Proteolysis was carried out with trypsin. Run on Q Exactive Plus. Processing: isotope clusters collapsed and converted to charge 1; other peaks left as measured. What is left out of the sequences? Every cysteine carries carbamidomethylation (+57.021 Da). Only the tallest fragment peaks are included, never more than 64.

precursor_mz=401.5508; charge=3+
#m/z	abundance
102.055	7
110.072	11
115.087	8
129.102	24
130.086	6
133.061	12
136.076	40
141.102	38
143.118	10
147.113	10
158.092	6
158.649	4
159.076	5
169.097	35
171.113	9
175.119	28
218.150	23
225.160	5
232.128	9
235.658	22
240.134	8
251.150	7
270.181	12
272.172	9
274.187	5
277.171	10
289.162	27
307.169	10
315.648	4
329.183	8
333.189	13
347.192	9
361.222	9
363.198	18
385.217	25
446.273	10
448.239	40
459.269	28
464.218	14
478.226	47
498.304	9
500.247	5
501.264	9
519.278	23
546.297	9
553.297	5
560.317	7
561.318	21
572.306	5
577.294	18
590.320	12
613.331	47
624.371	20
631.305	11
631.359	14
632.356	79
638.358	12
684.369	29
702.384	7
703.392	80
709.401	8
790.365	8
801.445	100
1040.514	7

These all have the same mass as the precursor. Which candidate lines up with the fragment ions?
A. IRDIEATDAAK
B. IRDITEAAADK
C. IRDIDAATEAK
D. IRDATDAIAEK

Option C, IRDIDAATEAK. Ion matches (b and y): 4 for A, 3 for B, 11 for C and 3 for D.

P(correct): 99%
Annotation:
102.055: imm E
129.102: y1-H2O
130.086: y1-NH3
147.113: y1
218.150: y2
307.169: b5^2+
329.183: y3-H2O
347.192: y3
385.217: b3
448.239: y4
498.304: b4
500.247: int(RDID)
501.264: y5-H2O
519.278: y5
572.306: y6-H2O
590.320: y6
613.331: b5
684.369: b6